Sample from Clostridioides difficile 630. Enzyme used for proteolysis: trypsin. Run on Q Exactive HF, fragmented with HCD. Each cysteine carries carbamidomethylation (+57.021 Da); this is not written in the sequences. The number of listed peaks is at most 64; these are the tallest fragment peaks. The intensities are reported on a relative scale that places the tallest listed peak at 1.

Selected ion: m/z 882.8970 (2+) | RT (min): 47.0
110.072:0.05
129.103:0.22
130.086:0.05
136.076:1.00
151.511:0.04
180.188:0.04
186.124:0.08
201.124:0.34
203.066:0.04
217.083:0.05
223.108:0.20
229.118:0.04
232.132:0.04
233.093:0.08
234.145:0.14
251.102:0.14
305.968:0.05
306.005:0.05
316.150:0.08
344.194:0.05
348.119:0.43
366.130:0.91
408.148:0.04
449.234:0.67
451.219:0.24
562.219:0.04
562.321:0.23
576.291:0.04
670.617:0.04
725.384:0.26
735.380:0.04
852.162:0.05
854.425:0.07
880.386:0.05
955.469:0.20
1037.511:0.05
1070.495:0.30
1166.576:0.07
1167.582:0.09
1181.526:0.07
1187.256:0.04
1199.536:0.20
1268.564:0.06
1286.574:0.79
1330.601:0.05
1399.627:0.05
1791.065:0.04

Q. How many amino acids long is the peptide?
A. Length: 15 residues.

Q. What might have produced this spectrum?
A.
1. YSDISEDTEYISQSK | confident

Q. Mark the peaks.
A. 129.103: y1-18; 130.086: y1-17; 136.076: imm(Y); 201.124: int(IS); 203.066: int(SD); 217.083: int(SE); 223.108: a2; 229.118: int(DI); 233.093: b2-18; 234.145: y2; 251.102: b2; 316.150: int(SDI); 344.194: y3-18; 348.119: b3-18; 366.130: b3; 449.234: y4; 562.321: y5; 725.384: y6; 854.425: y7; 955.469: y8; 1070.495: y9; 1181.526: y10-18; 1199.536: y10; 1268.564: y11-18; 1286.574: y11